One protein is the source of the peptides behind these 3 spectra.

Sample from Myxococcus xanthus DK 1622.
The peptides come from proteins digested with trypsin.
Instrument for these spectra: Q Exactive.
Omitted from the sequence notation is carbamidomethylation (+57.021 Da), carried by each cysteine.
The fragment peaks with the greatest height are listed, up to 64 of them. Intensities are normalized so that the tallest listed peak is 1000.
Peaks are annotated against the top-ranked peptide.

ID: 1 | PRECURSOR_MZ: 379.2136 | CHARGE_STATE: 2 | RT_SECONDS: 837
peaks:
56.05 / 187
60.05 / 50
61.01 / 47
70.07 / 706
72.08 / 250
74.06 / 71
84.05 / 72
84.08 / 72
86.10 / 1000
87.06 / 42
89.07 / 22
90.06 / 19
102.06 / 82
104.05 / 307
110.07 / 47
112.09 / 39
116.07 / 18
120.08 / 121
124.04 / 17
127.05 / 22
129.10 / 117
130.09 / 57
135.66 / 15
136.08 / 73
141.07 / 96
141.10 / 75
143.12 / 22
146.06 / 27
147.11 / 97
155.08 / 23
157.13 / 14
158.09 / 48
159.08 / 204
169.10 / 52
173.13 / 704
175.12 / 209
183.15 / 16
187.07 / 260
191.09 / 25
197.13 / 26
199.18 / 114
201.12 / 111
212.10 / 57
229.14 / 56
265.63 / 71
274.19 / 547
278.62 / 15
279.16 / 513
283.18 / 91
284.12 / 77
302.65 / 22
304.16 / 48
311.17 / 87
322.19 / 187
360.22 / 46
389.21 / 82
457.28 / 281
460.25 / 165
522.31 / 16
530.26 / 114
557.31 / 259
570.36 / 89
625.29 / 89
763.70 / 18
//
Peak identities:
* 175.12 = y1
* 274.19 = y2
* 389.21 = y3
* 460.25 = y4
* 557.31 = y5
* 279.16 = y5++
* 201.12 = b2
* 158.09 = y1-NH3
* 60.05 = a1
* 173.13 = a2
* 141.10 = int. PA-CO
* 159.08 = int. AD-CO
* 169.10 = int. PA
* 187.07 = int. AD
* 284.12 = int. PAD
* 70.07 = P immonium
* 72.08 = V immonium
* 86.10 = L/I immonium
* 112.09 = R-NH3 immonium
Best candidate: SLPADVR
Estimated confidence: highly likely

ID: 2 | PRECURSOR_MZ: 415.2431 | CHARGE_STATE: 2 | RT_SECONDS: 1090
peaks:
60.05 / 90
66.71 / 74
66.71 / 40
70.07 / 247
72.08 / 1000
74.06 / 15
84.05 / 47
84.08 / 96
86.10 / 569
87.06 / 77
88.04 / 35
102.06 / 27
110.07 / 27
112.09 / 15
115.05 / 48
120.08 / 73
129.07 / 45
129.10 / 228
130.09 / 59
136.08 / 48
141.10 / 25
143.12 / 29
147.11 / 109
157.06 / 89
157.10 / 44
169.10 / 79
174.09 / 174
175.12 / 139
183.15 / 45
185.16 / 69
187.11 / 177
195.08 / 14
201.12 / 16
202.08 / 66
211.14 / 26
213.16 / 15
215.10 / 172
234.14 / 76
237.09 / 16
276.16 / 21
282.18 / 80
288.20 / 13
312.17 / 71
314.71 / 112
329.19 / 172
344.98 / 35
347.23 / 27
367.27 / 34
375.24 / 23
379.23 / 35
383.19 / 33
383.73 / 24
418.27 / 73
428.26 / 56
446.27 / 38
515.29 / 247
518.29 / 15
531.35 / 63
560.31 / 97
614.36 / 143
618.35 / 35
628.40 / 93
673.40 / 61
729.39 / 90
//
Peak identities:
* 147.11 = y1
* 234.14 = y2
* 347.23 = y3
* 418.27 = y4
* 531.35 = y5
* 628.40 = y6
* 314.71 = y6++
* 202.08 = b2
* 129.10 = y1-H2O
* 130.09 = y1-NH3
* 201.12 = y4-NH3++
* 87.06 = a1
* 174.09 = a2
* 282.18 = int. PLA
* 60.05 = S immonium
* 70.07 = P immonium
* 84.08 = K-NH3 immonium
* 86.10 = L/I immonium
Best candidate: NSPLAISK
Estimated confidence: almost certain

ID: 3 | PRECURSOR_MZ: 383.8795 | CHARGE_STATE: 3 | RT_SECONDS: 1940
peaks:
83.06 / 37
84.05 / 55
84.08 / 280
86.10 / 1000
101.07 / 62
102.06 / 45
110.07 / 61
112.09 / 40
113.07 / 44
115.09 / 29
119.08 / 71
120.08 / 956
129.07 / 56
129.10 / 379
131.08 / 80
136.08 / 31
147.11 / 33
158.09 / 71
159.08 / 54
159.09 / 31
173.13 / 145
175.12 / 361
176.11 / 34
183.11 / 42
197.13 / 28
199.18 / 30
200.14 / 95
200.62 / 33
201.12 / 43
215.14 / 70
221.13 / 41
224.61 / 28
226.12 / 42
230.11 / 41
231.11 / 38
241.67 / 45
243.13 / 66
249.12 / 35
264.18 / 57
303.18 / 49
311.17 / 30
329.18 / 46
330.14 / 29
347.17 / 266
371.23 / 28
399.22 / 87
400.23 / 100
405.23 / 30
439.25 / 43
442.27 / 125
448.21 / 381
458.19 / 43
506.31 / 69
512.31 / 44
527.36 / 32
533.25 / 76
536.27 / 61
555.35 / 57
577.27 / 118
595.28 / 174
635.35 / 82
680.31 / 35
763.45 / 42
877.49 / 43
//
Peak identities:
* 175.12 = y1
* 347.17 = y3
* 448.21 = y4
* 224.61 = y4++
* 595.28 = y5
* 200.14 = b2
* 329.18 = b3
* 442.27 = b4
* 555.35 = b5
* 158.09 = y1-NH3
* 330.14 = y3-NH3
* 577.27 = y5-H2O
* 183.11 = b2-NH3
* 311.17 = b3-H2O
* 527.36 = a5
* 131.08 = int. TG-CO
* 159.08 = int. TG
* 215.14 = int. EL-CO
* 221.13 = int. FT-CO
* 231.11 = int. FT-H2O
* 243.13 = int. EL
* 249.12 = int. FT
* 371.23 = int. KEL
* 84.05 = E-H2O immonium
* 84.08 = K-NH3 immonium
* 86.10 = L/I immonium
* 102.06 = E immonium
* 112.09 = R-NH3 immonium
* 120.08 = F immonium
Best candidate: AKELIFTGDR
Estimated confidence: almost certain

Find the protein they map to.
3-hydroxybutyryl-CoA dehydratase (crt, Q1D5U2).

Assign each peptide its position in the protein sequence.
SLPADVR (42-48), AKELIFTGDR (156-165), NSPLAISK (200-207).

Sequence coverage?
25 out of 258 residues (10%).